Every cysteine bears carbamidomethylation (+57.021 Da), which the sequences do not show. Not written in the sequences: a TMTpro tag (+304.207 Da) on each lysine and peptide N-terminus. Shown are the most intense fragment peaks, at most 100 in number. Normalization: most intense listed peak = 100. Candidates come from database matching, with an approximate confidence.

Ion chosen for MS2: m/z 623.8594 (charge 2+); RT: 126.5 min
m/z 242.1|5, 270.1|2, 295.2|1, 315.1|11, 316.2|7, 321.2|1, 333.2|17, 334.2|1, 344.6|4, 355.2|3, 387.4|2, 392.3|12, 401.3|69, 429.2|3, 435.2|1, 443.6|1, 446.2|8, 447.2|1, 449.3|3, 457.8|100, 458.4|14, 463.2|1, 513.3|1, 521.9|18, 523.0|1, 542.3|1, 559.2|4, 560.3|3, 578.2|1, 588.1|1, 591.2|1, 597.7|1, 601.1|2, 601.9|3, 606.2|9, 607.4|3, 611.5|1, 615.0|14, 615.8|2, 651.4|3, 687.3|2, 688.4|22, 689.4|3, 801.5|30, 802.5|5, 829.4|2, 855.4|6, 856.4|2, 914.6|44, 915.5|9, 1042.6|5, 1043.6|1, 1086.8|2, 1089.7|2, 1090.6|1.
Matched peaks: y2 (333.2) | y3 (446.2) | y4 (559.2) | y5 (687.3) | y7 (855.4) | b1 (392.3) | b4 (688.4) | b5 (801.5) | b6 (914.6) | b7 (1042.6) | y2-H2O (315.1) | y3-NH3 (429.2) | precursor-H2O²⁺ (615.0) | y3 isotope (447.2) | b4 isotope (689.4) | b5 isotope (802.5) | y7 isotope (856.4) | b6 isotope (915.5) | b7 isotope (1043.6)
Sequence: SPAQILQW, very high
Modified residues: only the fixed ones; Formula: C52[13C]7H92N12[15N]2O15; Theoretical neutral mass: 1245.7042 Da; Precursor error: +0.0 ppm; Backbone bonds with an ion: 6 of 7; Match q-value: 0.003; Protein: Kappa-casein (CSN3, P02668); Protein positions: 90-97; Neutral mass: 1245.704 Da

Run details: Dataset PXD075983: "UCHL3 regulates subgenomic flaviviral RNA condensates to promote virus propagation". The analysed material came from Homo sapiens. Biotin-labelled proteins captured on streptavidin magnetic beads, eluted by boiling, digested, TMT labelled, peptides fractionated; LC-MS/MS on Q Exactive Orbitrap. The sample: strain: HEK293; material: streptavidin pulldown of cell lysate; extract: biotinylated proteins (BASU proximity labelling, streptavidin enrichment); mixed conditions: ZIKV sfRNA-BoxB or control RNA motif, Zika virus or mock infection. Enzyme: trypsin. Mass spectrometer: Q Exactive HF. Fragmentation method: CID. MS2 resolution: low (0.5 m/z tolerance).